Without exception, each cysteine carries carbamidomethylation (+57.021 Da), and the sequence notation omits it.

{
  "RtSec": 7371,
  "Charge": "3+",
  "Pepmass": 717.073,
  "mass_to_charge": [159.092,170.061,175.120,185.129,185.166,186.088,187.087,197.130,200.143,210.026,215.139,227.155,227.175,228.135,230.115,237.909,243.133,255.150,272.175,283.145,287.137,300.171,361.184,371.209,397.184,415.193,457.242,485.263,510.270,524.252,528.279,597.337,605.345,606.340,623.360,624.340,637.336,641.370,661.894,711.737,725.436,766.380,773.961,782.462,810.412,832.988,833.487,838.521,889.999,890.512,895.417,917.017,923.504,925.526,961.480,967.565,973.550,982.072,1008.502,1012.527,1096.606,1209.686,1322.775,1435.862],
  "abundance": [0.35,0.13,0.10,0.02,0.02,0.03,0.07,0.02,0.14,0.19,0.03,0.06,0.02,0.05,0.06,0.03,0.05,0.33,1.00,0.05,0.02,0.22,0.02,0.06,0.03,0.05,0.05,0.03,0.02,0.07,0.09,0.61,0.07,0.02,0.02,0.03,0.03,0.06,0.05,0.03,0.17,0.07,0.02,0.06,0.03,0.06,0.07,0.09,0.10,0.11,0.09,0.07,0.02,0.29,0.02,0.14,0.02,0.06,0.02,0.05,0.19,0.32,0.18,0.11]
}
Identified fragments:
159.092	imm W
175.120	y1
185.129	LA internal
186.088	AN internal
197.130	PV internal
215.139	LE-28 internal
227.175	LI internal
230.115	TQ internal
243.133	LE internal
255.150	y2-17
272.175	y2
287.137	ANT internal
300.171	b2
371.209	b3
415.193	ANTQ internal
457.242	NTQL internal
485.263	ILEE internal
597.337	y5
605.345	y10^2
661.894	y11^2
725.436	y6
773.961	y13-17^2
782.462	y13^2
810.412	b7-17
832.988	y14^2
833.487	y14^2+i
838.521	y7
889.999	y15^2
917.017	y16-17^2
923.504	b8-17
925.526	y16^2
967.565	y8
973.550	y17-17^2
982.072	y17^2
1096.606	y9
1209.686	y10
1322.775	y11
1435.862	y12
Likeliest peptide: WLANTQLILEELKPVEPR
Certainty: 0.99
Modifications: none; Calculated mass: 2148.1943 Da; Share of listed intensity explained: 77%; Cleavages seen: 15 of 17; Observed mass: 2148.197 Da; Residues whose order the peaks leave open: P14-E16

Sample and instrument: The sample was digested using trypsin. The instrument in this experiment was Q Exactive.